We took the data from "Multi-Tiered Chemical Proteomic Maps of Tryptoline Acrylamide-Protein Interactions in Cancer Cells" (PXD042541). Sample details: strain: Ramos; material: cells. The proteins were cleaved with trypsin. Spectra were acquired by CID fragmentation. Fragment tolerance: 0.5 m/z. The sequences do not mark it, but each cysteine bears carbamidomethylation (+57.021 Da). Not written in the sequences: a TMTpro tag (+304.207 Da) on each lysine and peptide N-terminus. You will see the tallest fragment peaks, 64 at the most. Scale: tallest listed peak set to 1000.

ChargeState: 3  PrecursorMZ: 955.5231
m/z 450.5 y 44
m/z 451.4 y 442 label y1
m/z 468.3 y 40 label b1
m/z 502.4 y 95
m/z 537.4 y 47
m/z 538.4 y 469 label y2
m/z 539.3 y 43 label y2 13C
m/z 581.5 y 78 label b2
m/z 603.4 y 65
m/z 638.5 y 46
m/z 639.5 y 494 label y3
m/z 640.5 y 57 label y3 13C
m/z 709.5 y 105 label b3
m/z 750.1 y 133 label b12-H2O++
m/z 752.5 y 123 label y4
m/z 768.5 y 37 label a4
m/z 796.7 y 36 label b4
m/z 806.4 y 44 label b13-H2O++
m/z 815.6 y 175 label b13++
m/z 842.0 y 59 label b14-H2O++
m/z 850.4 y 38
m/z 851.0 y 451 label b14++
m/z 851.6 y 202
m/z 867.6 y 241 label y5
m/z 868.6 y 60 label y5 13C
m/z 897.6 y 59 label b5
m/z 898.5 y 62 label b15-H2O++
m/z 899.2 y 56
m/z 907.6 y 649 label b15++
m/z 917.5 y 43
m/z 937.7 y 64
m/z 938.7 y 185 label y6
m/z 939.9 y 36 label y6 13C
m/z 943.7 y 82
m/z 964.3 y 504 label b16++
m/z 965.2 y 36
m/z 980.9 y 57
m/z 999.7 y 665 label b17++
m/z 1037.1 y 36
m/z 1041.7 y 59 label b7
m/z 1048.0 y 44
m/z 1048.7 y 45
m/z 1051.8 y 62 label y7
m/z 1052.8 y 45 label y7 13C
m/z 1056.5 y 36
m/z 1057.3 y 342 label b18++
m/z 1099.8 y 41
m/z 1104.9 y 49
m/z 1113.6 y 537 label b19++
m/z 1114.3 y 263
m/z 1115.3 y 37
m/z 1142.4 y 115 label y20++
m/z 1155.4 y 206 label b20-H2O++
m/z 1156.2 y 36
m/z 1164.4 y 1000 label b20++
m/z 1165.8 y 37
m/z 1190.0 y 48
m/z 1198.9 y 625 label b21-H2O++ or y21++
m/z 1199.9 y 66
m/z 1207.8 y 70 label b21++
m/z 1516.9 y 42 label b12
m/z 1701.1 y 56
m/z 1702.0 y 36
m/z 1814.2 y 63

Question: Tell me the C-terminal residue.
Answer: That is lysine (K).

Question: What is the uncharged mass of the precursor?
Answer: Result 2863.547 Da; calc: (m/z − 1.00728) × 3.

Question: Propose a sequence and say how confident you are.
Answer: YIQSTGSSDDSALALLADITSK
Reliability: 0.99
Not ruled out: none in contention

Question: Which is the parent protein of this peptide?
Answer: Zinc finger protein 131 (ZNF131, P52739), residues 199 to 220.

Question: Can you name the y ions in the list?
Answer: y1, y2, y3, y4, y5, y6, y7 and y20.

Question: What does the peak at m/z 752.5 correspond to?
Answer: The identity of the m/z 752.5 peak is y4: the last 4 residues (ITSK), charge 1+.